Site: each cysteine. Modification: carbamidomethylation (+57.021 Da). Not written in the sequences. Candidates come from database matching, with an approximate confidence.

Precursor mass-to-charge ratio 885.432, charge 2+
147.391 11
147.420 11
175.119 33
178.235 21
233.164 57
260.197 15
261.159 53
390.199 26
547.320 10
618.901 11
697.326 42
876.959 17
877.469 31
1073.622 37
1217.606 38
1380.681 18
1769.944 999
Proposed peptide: FLEYGPENCITWIK
ID confidence: 90%
Mods: only the fixed ones
Calculated monoisotopic mass: 1768.8494 Da
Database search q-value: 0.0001
Observed mass: 1768.849 Da
Order not fixed by the main ion series: F1-L2, G5-I10, T11-W12, I13-K14
Assigned peaks:
147.391 11 ?
147.420 11 ?
175.119 33 ?
178.235 21 ?
233.164 57 a2
260.197 15 y2
261.159 53 b2
390.199 26 b3
547.320 10 y4
618.901 11 ?
697.326 42 ?
876.959 17 ?
877.469 31 ?
1073.622 37 ?
1217.606 38 y10
1380.681 18 y11
1769.944 999 ?

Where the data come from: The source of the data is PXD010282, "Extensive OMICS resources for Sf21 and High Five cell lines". Species listed for the study: Spodoptera frugiperda and Trichoplusia ni. Peptides were produced with trypsin as the protease. Where isotope peaks gave a fragment's charge, it was converted to its singly charged m/z.